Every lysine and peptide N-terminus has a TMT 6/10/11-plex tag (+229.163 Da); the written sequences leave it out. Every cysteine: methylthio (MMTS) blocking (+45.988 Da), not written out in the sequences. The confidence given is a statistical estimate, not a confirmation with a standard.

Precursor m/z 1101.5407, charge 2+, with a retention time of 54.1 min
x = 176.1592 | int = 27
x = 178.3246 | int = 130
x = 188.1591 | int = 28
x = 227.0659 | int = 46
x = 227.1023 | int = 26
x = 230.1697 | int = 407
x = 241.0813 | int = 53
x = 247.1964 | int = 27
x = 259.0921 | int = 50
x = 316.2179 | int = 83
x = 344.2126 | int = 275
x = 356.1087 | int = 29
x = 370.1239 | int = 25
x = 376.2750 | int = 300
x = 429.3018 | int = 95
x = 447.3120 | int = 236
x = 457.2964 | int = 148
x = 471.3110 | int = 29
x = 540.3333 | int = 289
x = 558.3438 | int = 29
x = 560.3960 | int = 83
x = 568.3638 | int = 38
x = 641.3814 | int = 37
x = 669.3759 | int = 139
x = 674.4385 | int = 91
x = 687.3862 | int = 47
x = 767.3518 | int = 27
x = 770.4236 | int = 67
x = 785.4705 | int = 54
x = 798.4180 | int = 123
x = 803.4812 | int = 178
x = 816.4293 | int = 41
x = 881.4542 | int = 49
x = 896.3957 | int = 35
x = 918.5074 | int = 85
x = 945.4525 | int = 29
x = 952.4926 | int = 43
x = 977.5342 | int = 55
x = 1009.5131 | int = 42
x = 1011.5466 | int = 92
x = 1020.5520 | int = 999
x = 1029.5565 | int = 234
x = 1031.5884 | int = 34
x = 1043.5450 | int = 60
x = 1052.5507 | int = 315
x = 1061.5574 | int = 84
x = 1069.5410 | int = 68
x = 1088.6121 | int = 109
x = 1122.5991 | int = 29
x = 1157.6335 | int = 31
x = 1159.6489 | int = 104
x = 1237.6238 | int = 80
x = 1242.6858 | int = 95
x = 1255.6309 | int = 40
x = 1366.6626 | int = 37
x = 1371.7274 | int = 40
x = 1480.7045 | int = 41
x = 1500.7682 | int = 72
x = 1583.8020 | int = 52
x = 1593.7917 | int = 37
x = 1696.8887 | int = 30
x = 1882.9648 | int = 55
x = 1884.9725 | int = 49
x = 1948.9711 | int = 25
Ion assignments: intact tag = 230.1697 | precursor-H3PO4++ = 1052.5507 | y1 = 376.2750 | b3-H3PO4 = 540.3333 | b1 = 344.2126 | y2 = 447.3120 | y5 = 803.4812 | b2 = 457.2964 | b4-H3PO4 = 669.3759 | b5-H3PO4 = 798.4180 | y8 = 1088.6121 | y9 = 1159.6489 | y10-CH4SO = 1242.6858 | a2 = 429.3018 | y4 = 674.4385 | y6 = 918.5074 | a1 = 316.2179 | y3 = 560.3960 | y12-CH4SO = 1500.7682 | precursor-CH4SO++ = 1069.5410 | y5-H2O = 785.4705 | internal EE-H2O = 241.0813 | internal EE = 259.0921 | y11-CH4SO = 1371.7274 | b5 = 896.3957 | y7 = 1031.5884 | b6-H3PO4 = 945.4525 | b4 = 767.3518
Proposed sequence: NLT[Phospho]EEM[Oxidation]AGLDENIAK - 99%
Modifications: phosphorylation on T3 and oxidation on M6; Matched intensity: 56%; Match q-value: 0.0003; Precursor neutral mass: 2201.067 Da; Order not fixed by the main ion series: T3-E4

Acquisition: The specimen is from Mus musculus. The sample: strain: C57BL/6J; material: quadriceps muscle; extract: TiO2 phosphopeptide enrichment (acetyl-lysine flow-through); sex: female; mixed groups: young, aged, aged + Corylin, pooled reference. Digested with trypsin. Note that the instrument was Orbitrap Fusion Lumos.